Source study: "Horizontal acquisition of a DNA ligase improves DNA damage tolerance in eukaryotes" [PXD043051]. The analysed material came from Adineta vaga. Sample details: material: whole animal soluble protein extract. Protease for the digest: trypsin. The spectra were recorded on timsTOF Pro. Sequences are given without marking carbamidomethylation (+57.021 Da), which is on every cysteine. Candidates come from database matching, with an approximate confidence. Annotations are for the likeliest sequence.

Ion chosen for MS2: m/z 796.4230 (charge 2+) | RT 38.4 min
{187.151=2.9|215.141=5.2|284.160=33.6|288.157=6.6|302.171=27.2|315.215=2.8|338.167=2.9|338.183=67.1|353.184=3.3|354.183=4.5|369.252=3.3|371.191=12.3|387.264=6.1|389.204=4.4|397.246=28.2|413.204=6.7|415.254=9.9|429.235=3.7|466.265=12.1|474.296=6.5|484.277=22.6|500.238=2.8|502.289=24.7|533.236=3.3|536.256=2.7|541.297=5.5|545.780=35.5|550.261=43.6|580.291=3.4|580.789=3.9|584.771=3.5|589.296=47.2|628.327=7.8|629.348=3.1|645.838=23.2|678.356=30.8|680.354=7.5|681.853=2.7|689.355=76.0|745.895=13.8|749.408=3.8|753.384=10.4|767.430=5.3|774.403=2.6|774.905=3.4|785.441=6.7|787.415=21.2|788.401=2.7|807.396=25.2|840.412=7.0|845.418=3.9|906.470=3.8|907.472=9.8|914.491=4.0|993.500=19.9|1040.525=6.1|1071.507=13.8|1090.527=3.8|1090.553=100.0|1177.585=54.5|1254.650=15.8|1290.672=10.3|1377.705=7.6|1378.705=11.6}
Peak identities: {"y2": 338.183, "y4": 550.261, "y5": 678.356, "y6": 807.396, "y7": 906.470, "y8": 993.500, "y9": 1090.553, "y9 2+": 545.780, "y10": 1177.585, "y10 2+": 589.296, "y11": 1290.672, "y11 2+": 645.838, "y12": 1377.705, "y12 2+": 689.355, "y13 2+": 745.895, "b2": 215.141, "b3": 302.171, "b4": 415.254, "b5": 502.289, "b8": 785.441, "b9": 914.491, "b12": 1254.650, "y4-NH3": 533.236, "y10-H2O 2+": 580.291, "y10-NH3 2+": 580.789, "y12-H2O 2+": 680.354, "b3-H2O": 284.160, "b4-H2O": 397.246, "b5-H2O": 484.277, "b8-H2O": 767.430, "a5": 474.296, "parent-H2O 2+": 787.415, "int. SIS": 288.157, "int. SPSV": 371.191, "int. PSVE": 413.204, "int. PSVEK": 541.297, "y12 isotope": 1378.705}
Putative peptide: TLSISPSVEKPDYR
Reliability: 99%
Theoretical neutral mass: 1590.8253 Da
Error: +3.8 ppm
Matched intensity: 86%
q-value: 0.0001
Observed mass: 1590.831 Da
Residues whose order the peaks leave open: P11-D12, Y13-R14